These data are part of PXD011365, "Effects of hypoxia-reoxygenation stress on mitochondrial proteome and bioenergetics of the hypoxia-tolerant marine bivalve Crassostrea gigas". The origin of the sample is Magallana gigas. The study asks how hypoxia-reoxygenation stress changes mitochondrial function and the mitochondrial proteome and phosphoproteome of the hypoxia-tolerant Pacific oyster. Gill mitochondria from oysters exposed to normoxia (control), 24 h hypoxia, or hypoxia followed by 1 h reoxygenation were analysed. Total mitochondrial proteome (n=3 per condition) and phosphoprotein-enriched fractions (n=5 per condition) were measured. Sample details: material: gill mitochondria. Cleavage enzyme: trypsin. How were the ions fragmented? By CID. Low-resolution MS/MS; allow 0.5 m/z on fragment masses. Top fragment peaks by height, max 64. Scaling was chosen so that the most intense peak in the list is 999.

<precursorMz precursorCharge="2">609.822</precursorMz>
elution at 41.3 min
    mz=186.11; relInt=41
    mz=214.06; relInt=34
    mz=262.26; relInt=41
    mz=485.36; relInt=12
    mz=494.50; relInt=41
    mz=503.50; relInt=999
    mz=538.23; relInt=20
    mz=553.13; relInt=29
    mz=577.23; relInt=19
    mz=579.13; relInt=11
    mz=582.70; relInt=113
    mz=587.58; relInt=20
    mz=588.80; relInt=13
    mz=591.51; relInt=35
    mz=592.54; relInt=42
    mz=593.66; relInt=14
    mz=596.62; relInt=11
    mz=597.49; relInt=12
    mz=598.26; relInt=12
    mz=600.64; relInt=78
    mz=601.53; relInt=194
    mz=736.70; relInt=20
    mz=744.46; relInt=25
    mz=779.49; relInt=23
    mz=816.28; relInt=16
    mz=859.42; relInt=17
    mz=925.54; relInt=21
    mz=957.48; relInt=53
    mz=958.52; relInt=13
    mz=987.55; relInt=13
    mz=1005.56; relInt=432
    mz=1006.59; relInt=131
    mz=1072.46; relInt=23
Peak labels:
262.26,y2
538.23,y4
779.49,y6
1005.56,y8
503.50,y8^2
214.06,b2
553.13,b5
957.48,b8
1072.46,b9
186.11,a2
958.52,b8+i
1006.59,y8+i
Rank 1: NVPELKFEDK
Confidence: secure
Alternative assignments: none close
Modified residues: none; Molecular formula: C55H87N13O18; Share of listed intensity explained: 71%; Bond coverage: 6 of 9; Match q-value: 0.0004; Precursor neutral mass: 1217.629 Da